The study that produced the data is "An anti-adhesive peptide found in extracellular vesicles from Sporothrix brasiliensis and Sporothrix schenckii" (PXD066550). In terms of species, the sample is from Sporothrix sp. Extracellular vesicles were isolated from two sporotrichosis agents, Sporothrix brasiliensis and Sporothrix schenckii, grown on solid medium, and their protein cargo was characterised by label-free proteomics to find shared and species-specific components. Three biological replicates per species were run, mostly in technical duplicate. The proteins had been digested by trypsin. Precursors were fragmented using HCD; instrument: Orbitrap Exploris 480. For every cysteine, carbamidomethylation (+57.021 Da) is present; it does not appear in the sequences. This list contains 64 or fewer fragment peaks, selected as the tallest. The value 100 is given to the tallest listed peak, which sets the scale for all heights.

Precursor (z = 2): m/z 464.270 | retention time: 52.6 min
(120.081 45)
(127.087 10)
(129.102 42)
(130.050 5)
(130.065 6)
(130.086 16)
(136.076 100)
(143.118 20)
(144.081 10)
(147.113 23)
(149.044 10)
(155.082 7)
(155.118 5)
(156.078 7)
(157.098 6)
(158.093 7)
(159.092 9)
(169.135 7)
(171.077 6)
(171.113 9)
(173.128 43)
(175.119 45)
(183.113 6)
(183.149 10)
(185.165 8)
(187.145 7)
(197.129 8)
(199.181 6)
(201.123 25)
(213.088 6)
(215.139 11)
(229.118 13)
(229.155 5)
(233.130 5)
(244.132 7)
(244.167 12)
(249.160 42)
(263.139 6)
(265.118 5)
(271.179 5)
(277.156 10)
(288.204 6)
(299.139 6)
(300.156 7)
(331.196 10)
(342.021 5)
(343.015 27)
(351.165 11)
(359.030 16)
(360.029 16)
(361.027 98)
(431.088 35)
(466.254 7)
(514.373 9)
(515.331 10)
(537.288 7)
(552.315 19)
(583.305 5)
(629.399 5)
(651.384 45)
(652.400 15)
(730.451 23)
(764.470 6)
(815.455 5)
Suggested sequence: YIVYTIR (almost certain, 98%)
Mods: none
Formula: C45H70N10O11
Intensity explained: 28%
Ions assigned: 136.076 immonium Y; 158.093 y1-17; 175.119 y1; 249.160 a2; 271.179 y2-17; 277.156 b2; 288.204 y2; 552.315 y4; 651.384 y5; 764.470 y6